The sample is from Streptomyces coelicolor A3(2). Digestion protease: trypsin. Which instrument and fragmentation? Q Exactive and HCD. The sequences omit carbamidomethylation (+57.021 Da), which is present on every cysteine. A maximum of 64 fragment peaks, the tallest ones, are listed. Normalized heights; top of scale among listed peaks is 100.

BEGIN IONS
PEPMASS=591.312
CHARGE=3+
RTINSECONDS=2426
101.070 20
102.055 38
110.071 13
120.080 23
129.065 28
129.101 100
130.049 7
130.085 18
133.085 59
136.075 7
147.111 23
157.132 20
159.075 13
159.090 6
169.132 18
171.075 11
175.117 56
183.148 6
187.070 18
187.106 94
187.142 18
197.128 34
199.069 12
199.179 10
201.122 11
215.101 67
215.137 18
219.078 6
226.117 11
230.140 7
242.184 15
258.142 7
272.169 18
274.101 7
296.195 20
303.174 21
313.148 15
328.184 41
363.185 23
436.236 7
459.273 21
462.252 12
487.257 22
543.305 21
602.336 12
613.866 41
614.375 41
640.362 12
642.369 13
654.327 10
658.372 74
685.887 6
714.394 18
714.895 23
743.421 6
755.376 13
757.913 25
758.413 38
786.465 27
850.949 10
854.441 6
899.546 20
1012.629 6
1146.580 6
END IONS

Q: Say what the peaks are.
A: [(175.117, "y1"), (459.273, "y3"), (230.140, "y3++"), (436.236, "y7++"), (543.305, "y9++"), (642.369, "y11++"), (685.887, "y12++"), (714.394, "y13++"), (757.913, "y14++"), (850.949, "y16++"), (129.065, "b2"), (654.327, "y5-NH3"), (755.376, "y6-NH3"), (854.441, "y7-NH3"), (101.070, "a2"), (102.055, "Imm-E"), (714.895, "y13++ 13C"), (758.413, "y14++ 13C")]

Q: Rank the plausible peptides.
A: AGESGSVVTLVTPDQRR
Probability: 0.99

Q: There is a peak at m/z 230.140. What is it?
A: mz=230.140; ion=y3++; description=the last 3 residues (QRR), charge 2+

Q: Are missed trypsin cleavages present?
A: 1; cleavage was missed after R16.